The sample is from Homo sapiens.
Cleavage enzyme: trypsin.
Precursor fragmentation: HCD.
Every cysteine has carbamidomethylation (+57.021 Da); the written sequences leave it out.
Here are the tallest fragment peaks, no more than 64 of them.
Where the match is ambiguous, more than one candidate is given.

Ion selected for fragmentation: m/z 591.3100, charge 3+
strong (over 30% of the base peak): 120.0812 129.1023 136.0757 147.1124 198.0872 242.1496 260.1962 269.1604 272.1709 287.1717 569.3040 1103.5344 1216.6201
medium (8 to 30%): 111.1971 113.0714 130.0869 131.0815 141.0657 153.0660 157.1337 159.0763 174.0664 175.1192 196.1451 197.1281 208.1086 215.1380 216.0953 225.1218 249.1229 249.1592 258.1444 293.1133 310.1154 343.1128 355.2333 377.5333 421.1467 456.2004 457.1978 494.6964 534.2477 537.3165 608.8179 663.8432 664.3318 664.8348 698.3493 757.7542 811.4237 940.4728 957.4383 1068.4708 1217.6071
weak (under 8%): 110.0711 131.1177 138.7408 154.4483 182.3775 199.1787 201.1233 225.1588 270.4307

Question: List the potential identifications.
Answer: {"GTGVIQLYEIQ(deam)HGDLK": "secure"}

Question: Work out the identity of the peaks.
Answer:
110.07,imm. H
129.10,y1-H2O
130.09,y1-NH3
131.08,a2
136.08,imm. Y
141.07,b2-H2O
147.11,y1
159.08,b2
198.09,b3-H2O
216.10,b3
242.15,internal IQ
258.14,internal TGV
260.20,y2
293.11,internal YE
310.12,internal HGD
355.23,internal IQL
569.30,y5
608.82,y10(2+)
663.84,y11-H2O(2+)
664.33,y11-NH3(2+)
698.35,y6
811.42,y7
940.47,y8
1103.53,y9
1216.62,y10

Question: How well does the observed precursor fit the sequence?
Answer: The error is -4.0 ppm relative to the theoretical m/z of 591.3123.

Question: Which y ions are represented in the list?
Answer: y1, y2, y5, y6, y7, y8, y9 and y10.

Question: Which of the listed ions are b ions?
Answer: b2 and b3.

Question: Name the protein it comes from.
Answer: Dynein axonemal assembly factor 10 (DNAAF10, Q96MX6), residues 42 to 57.